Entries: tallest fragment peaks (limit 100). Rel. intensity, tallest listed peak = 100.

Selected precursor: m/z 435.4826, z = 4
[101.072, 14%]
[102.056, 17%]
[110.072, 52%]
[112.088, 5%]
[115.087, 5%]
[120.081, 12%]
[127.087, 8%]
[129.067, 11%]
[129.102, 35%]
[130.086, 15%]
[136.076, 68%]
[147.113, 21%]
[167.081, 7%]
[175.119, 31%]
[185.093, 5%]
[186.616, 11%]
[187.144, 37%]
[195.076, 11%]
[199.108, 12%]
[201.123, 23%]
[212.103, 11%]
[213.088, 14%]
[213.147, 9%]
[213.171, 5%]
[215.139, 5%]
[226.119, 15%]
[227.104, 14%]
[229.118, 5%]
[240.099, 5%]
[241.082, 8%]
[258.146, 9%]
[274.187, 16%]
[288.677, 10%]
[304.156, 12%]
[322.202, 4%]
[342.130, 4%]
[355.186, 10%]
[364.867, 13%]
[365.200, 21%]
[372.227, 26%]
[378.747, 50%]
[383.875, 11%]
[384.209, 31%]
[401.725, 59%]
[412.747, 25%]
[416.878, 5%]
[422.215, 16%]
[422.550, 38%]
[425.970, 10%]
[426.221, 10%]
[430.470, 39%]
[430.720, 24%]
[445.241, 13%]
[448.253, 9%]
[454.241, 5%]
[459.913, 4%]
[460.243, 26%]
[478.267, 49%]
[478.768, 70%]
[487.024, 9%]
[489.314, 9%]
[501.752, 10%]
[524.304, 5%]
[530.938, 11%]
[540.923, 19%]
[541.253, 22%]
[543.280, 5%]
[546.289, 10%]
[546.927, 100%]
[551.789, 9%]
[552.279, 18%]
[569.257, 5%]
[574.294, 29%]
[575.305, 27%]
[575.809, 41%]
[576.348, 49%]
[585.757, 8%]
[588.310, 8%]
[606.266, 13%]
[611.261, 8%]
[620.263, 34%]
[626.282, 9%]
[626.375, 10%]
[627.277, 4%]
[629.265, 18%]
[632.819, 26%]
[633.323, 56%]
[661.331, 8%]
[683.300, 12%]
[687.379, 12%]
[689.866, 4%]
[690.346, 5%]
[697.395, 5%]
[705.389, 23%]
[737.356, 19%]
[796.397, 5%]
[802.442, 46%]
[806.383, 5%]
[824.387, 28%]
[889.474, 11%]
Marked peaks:
immonium E: 102.06
immonium R-NH3: 112.09
y1-H2O: 129.10
y1-NH3: 130.09
immonium Y: 136.08
y1: 147.11
b3: 258.15
y5++: 288.68
y7++: 401.73
y8++: 445.24
y4: 489.31
y5: 576.35
b6: 588.31
b7: 687.38
y6: 705.39
y7: 802.44
y8: 889.47
Plausible peptides: {"IGSRSSVYSPESSVRK": 0.99}
Modifications: none
Chemical formula: C73H123N23O26
Explained intensity: 22%
Bonds covered: 9 of 15
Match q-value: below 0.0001
Source protein: Inositol hexakisphosphate and diphosphoinositol-pentakisphosphate kinase 1 (Ppip5k1, A2ARP1)
Taxon: Mus musculus
Precursor neutral mass: 1737.901 Da
Stretches of unproven order: I1-S3, R4-S6, S13-R15

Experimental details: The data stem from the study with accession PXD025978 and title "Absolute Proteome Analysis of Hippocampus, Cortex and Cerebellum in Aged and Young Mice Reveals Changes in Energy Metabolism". Taxonomy: Mus musculus. Enzyme: trypsin. Mass spectrometer: Q Exactive HF. Fragmentation method: HCD.